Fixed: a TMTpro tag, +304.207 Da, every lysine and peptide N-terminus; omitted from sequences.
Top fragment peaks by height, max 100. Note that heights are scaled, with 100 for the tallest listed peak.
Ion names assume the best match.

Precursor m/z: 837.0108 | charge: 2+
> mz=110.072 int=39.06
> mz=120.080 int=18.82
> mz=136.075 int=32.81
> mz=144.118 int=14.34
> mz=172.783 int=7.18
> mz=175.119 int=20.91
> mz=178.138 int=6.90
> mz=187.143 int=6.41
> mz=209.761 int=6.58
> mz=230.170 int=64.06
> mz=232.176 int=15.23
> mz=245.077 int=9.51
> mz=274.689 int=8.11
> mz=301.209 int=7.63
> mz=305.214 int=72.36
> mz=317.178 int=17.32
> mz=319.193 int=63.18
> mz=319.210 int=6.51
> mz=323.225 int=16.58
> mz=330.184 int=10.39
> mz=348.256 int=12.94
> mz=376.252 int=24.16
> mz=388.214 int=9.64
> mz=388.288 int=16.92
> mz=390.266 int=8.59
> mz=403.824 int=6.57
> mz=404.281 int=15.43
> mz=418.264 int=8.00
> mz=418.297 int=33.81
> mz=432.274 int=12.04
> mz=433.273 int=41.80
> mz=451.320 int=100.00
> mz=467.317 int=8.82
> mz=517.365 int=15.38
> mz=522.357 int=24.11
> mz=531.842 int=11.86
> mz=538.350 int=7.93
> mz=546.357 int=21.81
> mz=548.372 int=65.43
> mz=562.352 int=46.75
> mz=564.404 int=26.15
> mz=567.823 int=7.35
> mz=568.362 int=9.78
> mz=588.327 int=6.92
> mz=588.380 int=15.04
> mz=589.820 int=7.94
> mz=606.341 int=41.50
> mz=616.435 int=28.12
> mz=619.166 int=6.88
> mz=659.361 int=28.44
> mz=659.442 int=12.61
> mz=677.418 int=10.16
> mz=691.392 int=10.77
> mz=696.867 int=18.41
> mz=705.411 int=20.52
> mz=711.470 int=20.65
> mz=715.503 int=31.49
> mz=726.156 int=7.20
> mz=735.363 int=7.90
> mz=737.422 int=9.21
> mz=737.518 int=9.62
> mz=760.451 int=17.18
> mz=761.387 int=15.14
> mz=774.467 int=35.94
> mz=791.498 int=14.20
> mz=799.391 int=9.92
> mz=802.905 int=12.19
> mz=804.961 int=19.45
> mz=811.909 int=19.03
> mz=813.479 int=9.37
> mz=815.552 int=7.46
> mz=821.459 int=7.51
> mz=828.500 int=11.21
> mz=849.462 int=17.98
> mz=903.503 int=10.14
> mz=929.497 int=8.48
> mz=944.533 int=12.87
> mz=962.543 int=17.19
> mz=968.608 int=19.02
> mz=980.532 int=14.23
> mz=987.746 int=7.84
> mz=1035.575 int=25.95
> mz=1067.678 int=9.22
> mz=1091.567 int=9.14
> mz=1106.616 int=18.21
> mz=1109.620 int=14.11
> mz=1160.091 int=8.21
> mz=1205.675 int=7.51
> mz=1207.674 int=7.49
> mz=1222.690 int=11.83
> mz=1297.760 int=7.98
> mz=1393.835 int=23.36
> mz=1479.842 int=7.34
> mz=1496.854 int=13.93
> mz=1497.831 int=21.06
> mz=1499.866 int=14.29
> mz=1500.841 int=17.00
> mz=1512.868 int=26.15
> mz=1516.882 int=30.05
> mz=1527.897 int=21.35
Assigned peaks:
451.320 → y1 +K
564.404 → y2 +L
711.470 → y3 +F
968.608 → y6 +GSL
1067.678 → y7 +V
1297.760 → y9 +TE
376.252 → b1 +A
606.341 → b3 +TE
705.411 → b4 +V
849.462 → b6 +GS
962.543 → b7 +L
1109.620 → b8 +F
1222.690 → b9 +L
588.327 → b3-H2O
944.533 → b7-H2O
348.256 → a1
677.418 → a4
828.500 → precursor-NH3++
120.080 → immonium F
305.214 → tag ion
Peptide call: ATEVGSLFLK
Match confidence: near certain
Next best: n/a
Mods: only the fixed ones
Monoisotopic mass: 1672.0057 Da
Explained intensity: 26%
Bonds covered: 7 of 9
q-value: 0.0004
Source protein: TELO2-interacting protein 2 (Tti2, Q8BGV4)
Residues: 114-123
Species: Mus musculus
Precursor neutral mass: 1672.007 Da
Order not shown by the fragments: T2-E3, G5-S6

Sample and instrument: organism=Mus musculus. Sample details: strain: C57BL/6J; genotype: wild type; mixed in run: ages 6, 15, 24 and 30 months. The sample was digested using trypsin. Tandem mass spectra were obtained on Orbitrap Fusion Lumos.